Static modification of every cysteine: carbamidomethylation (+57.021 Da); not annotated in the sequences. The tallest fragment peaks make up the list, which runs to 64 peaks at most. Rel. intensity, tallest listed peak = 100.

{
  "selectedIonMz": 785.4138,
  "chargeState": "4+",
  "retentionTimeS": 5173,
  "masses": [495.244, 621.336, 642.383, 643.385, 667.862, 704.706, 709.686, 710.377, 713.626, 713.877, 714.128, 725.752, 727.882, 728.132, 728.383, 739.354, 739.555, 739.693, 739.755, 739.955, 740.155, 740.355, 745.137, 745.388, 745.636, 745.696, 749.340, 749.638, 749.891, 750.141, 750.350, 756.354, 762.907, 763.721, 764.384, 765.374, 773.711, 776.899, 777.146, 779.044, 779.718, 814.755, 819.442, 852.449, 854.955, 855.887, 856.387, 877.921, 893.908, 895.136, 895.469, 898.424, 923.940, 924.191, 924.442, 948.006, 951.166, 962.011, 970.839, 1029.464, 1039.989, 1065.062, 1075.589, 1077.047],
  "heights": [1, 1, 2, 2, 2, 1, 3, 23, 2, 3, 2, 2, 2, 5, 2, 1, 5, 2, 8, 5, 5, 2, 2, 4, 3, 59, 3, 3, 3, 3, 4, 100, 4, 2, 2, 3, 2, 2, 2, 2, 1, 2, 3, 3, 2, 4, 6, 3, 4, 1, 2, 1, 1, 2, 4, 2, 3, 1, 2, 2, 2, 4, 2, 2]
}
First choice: no reliable match
Observed mass: 3137.626 Da

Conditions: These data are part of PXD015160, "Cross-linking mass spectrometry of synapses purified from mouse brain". The sample comes from Mus musculus. Sample details: material: hippocampal synaptosomes; treatment: DSSO cross-linking. Protein digestion was performed with trypsin. Mass spectrometer LTQ Orbitrap, fragmentation CID.